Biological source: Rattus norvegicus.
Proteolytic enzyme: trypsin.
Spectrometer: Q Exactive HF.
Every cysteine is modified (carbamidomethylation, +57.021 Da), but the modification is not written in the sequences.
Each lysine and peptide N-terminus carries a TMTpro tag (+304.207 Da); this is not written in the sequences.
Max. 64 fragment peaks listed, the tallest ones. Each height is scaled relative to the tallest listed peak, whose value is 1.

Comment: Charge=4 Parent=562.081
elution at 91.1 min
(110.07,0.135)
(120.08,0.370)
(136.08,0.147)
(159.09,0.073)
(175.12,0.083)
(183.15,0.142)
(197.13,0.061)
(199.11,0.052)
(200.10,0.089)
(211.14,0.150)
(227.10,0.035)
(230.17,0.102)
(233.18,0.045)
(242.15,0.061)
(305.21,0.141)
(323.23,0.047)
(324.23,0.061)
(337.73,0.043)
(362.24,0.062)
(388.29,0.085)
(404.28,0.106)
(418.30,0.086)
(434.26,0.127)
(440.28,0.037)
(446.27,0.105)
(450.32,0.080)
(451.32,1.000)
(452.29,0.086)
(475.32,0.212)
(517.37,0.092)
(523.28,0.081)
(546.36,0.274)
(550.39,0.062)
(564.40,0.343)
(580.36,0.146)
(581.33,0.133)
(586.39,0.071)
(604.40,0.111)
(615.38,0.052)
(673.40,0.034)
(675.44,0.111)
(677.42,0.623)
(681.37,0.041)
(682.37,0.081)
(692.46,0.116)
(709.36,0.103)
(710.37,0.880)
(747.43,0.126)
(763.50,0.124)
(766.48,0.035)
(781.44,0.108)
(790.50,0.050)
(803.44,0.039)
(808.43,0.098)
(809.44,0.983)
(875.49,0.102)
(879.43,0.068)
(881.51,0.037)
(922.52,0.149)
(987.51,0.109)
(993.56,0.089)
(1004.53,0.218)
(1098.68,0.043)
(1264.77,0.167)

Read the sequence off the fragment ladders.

The precursor, m/z 562.081 with charge state 4+, has neutral mass 2244.295 Da.

Take water plus a proton (19.018) as the start and read the y series from the C-terminus:
y1 451.32: +432.30 = K(+304.21)
y2 580.36: +129.04 = E
y3 677.42: +97.06 = P
y4 790.50: +113.08 = L/I
From the final y ion to the full peptide (MH+): 1454.80 = an open gap

b ladder as read from the N-terminus, with a proton (1.007) as the base:
b1 362.24: +361.23 = G with the terminal +304.21
b2 475.32: +113.08 = L/I
b3 546.36: +71.04 = A
b5 747.43: +201.07 = possibly N + S (order not shown)
b6 875.49: +128.06 = Q
b7 1004.53: +129.04 = E

b 1004.53 plus y 790.50 differs from the neutral mass plus two protons by 451.28 = an open gap

These steps get as far as GLA[201.07]QE[451.28]LPEK, leaving the gaps open. L stands for leucine or isoleucine, which have the same mass.

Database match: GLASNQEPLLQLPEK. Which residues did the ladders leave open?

- SN: calculated 201.075, observed 201.07
- PLLQ: calculated 451.279, observed 451.28
Peptide mass: 2244.297 Da (calculated).

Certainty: very strong
Annotated peaks: 305.21 tag ion | 324.23 internal PLL | 362.24 b1 | 451.32 y1 | 452.29 internal PLLQ | 475.32 b2 | 546.36 b3 | 580.36 y2 | 615.38 b4-H2O | 677.42 y3 | 747.43 b5 | 790.50 y4 | 875.49 b6 | 987.51 b7-NH3 | 1004.53 b7